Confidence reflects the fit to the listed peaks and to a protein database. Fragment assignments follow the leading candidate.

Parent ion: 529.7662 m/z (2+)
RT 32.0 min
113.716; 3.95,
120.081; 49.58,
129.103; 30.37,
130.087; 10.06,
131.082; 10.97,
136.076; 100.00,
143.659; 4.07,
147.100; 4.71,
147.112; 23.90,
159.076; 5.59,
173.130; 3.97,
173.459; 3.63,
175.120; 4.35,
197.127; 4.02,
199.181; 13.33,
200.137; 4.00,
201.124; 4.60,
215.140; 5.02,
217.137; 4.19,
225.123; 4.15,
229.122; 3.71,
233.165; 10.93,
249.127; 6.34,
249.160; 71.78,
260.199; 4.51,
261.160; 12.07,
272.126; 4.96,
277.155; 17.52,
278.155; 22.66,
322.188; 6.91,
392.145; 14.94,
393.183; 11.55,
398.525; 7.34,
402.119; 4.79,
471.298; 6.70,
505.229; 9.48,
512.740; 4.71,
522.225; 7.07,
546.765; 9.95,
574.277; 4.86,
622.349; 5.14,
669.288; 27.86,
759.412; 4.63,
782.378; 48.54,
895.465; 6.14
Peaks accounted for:
- y(1) +K, 147.112
- y(2) +M, 278.155
- y(3) +D, 393.183
- y(4) +E, 522.225
- y(5) +F, 669.288
- y(6) +I, 782.378
- y(7) +I, 895.465
- b(2) +YI, 277.155
- y(1)-H2O, 129.103
- y(1)-NH3, 130.087
- a(2), 249.160
- internal IF-CO, 233.165
- internal IF, 261.160
- internal FED, 392.145
- internal IFED, 505.229
- imm F, 120.081
- imm Y, 136.076
Proposed sequence: YIIFEDMK (0.99)
PTMs: none
Elemental formula: C50H75N9O14S
Mass error: +2.3 ppm
Bond coverage: 7 of 7
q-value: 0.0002
Observed mass: 1057.518 Da
Residues whose order the peaks leave open: none

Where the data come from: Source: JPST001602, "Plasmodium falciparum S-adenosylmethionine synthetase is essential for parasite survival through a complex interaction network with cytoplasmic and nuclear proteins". Digestion enzyme: trypsin. Fragment ions were generated by HCD.